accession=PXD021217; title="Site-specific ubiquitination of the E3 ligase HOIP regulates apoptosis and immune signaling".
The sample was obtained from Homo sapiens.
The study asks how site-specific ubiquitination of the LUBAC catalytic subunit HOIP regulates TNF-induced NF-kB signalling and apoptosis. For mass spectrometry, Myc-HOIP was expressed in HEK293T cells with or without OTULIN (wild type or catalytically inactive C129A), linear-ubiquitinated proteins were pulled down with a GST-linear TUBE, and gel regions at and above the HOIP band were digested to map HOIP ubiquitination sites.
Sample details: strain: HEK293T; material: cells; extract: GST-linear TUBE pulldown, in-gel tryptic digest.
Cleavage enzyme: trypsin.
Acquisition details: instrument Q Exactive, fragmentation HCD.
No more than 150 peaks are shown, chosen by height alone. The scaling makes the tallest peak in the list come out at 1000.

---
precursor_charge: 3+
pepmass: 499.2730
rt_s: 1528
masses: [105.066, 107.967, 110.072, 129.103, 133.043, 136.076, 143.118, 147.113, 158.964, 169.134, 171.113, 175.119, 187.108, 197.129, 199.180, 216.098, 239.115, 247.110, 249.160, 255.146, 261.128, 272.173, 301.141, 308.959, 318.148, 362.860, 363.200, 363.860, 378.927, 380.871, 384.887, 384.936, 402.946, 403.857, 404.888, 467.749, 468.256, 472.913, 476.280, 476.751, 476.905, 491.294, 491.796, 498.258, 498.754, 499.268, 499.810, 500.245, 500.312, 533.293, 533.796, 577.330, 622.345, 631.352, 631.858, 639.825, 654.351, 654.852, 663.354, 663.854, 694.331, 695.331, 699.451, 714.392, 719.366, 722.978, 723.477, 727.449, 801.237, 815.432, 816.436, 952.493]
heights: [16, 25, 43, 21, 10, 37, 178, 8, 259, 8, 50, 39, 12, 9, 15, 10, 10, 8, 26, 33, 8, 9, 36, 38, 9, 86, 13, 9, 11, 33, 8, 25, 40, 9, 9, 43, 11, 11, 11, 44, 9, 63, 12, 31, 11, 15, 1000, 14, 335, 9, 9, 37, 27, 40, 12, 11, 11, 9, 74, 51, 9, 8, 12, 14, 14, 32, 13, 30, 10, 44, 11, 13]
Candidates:
- AVM[Oxidation]LLHTHTITSR, probability 99%
Modified residues: oxidation on M3
Molecular formula: C64H110N20O19S
Precursor mass error: -0.3 ppm
Share of listed intensity explained: 23%
Bonds covered: 10 of 12
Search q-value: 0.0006
Source protein: Stalled ribosome sensor GCN1 (GCN1, Q92616)
Annotated peaks: 143.12 = a2; 663.35 = y11++; 663.85 = y11++ isotope; 171.11 = b2; 476.75 = y8++; 815.43 = y7; 467.75 = y8-H2O++; 110.07 = H immonium; 631.35 = y11-CH4SO++; 175.12 = y1; 577.33 = y5; 714.39 = y6; 952.49 = y8; 363.20 = y3; 631.86 = y11-CH4SO++ isotope; 816.44 = y7 isotope; 476.28 = y4; 654.35 = y11-H2O++; 533.80 = y9++ isotope; 654.85 = y11-H2O++ isotope; 533.29 = y9++; 318.15 = b3